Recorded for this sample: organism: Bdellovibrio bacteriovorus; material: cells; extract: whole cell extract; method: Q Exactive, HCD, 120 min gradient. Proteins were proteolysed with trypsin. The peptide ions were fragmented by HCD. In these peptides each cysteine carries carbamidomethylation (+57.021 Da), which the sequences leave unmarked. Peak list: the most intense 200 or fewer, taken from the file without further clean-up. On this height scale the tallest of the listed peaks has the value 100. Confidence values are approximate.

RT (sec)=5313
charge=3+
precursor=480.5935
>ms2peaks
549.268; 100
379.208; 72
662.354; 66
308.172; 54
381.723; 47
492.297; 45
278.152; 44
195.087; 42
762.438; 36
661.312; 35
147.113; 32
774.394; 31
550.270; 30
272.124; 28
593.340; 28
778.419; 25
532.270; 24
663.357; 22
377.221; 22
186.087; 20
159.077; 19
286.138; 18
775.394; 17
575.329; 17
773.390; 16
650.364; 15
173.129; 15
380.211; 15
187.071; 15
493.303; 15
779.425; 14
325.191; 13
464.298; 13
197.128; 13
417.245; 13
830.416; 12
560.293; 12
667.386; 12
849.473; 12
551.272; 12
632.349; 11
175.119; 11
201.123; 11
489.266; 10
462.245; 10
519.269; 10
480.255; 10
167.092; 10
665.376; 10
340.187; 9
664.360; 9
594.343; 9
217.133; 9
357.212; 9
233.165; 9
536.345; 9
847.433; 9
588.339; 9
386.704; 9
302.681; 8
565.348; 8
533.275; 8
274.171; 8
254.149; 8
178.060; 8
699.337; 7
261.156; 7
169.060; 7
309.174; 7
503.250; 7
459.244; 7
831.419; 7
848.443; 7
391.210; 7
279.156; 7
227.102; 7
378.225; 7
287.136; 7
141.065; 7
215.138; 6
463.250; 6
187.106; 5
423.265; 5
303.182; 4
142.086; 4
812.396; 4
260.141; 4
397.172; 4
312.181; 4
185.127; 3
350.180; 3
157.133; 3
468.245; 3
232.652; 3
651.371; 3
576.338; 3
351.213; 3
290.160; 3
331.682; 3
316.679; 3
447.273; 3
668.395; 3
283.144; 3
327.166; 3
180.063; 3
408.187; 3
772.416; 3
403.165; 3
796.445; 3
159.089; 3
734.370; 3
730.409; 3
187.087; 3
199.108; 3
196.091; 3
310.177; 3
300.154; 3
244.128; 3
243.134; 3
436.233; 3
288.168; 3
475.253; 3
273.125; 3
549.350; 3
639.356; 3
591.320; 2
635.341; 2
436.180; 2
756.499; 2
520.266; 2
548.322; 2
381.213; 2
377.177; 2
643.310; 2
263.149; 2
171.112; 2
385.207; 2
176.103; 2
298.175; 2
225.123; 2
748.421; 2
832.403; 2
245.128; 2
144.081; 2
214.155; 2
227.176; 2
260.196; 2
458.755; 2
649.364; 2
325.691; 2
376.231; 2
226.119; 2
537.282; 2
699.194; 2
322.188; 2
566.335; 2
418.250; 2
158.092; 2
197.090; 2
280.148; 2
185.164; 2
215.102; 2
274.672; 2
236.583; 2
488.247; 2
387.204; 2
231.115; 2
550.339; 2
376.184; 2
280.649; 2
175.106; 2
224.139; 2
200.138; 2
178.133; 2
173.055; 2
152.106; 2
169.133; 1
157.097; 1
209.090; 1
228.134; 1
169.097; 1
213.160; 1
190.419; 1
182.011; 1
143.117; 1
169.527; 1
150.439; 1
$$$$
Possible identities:
1. GHLALTGQLGDVMK: near certain, 99%
Modifications: none
Elemental formula: C62H106N18O19S
Matched intensity: 58%
Cleavages seen: 11 of 13
Species: Bdellovibrio bacteriovorus
Measured neutral mass: 1438.759 Da
Residues the ladder does not order: G1-H2, G10-D11
Assigned peaks:
y1: 147.113
y2: 278.152
y3: 377.221
y5: 549.268
y6: 662.354
y6^2: 331.682
y8: 847.433
b2: 195.087
b3: 308.172
b4: 379.208
b5: 492.297
b6: 593.340
b7: 650.364
b8: 778.419
y2-H2O: 260.141
y7-NH3: 773.390
y7-H2O^2: 386.704
b3-H2O: 290.160
b6-H2O: 575.329
b6-H2O^2: 288.168
b7-H2O: 632.349
b7-H2O^2: 316.679
a2: 167.092
a4: 351.213
a5: 464.298
a6: 565.348
internal-TG-H2O: 141.065
internal-LG-CO: 143.117
internal-LA-CO: 157.133
internal-GQ-CO: 158.092
internal-TG: 159.077
internal-LG: 171.112
internal-GD: 173.055
internal-LA: 185.127
internal-GQ: 186.087
internal-DV-CO: 187.106
internal-LT-H2O: 197.128
internal-DV: 215.102
internal-LT: 215.138
internal-VM: 231.115
internal-GDV: 272.124
internal-LGD: 286.138
internal-TGQ: 287.136
internal-HLA: 322.188
internal-LGDV: 385.207
internal-GDVM: 403.165
b2 13C: 196.091
internal-GDV 13C: 273.125
y2 13C: 279.156
b3 13C: 309.174
b3 13C2: 310.177
y3 13C: 378.225
b4 13C: 380.211
b4 13C2: 381.213
y7-H2O^2 13C: 387.204
b5 13C: 493.303
y5 13C: 550.270
y5 13C2: 551.272
b6-H2O 13C: 576.338
b6 13C: 594.343
b7 13C: 651.371
y6 13C: 663.357
y6 13C2: 664.360
b8 13C: 779.425
y8 13C: 848.443